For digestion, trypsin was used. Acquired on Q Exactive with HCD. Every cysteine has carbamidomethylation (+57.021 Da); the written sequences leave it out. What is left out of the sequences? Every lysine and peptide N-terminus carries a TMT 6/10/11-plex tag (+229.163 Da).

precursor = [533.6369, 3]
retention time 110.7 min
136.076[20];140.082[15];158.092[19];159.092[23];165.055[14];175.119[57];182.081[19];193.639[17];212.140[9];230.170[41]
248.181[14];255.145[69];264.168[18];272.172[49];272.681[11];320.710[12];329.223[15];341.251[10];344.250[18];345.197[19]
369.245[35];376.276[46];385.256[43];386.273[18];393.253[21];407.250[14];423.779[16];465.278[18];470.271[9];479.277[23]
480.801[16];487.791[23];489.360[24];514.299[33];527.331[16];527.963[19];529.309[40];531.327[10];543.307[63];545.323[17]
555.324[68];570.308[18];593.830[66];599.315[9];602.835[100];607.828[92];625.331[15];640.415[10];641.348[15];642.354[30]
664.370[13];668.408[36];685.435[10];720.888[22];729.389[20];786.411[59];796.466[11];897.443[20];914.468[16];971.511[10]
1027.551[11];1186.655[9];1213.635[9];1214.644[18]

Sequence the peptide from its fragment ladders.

The precursor appears at m/z 533.6369 with charge 3+; its neutral mass is 1597.889 Da.

y series, reading in from the C-terminus, initial value water plus a proton (19.018):
y1 175.119: +156.101 = R
y2 272.172: +97.053 = P
y3 385.256: +113.084 = L/I
y4 514.299: +129.043 = E
y5 642.354: +128.055 = Q
y6 729.389: +87.035 = S
y7 786.411: +57.022 = G
y8 914.468: +128.057 = Q
y9 1027.551: +113.083 = L/I
y10 1213.635: +186.084 = W
Whole peptide (MH+) minus the last y ion: 385.26 = R with the terminal +229.16

Start at 1.007 (a proton) and follow the b series from the N-terminus:
b1 386.273: +385.266 = R with the terminal +229.16
b3 685.435: +299.162 = a gap consistent with L/I + W
b(n) 1214.644: +529.209 = a stretch that the mass alone does not identify
Last b ion to whole peptide (MH+, less water): 366.24 = a stretch that the mass alone does not identify

The matching sequence is RWLQGSQELPR, which has a calculated mass of 1597.889 Da. Telling L from I takes more than these masses.

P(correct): 99%
Labelled peaks:
158.09  y1-17
159.09  immonium W
175.12  y1
193.64  b1^2
230.17  whole tag
255.15  y2-17
272.17  y2
385.26  y3
386.27  b1
407.25  b4^2
470.27  b6-18^2
479.28  b6^2
514.30  y4
527.96  p-17^3
543.31  b7^2
555.32  b2-17
599.32  b8-17^2
607.83  b8^2
625.33  y5-17
642.35  y5
664.37  b9^2
668.41  b3-17
685.44  b3
729.39  y6
786.41  y7
796.47  b4-17
897.44  y8-17
914.47  y8
1027.55  y9
1186.66  a8
1213.64  y10
1214.64  b8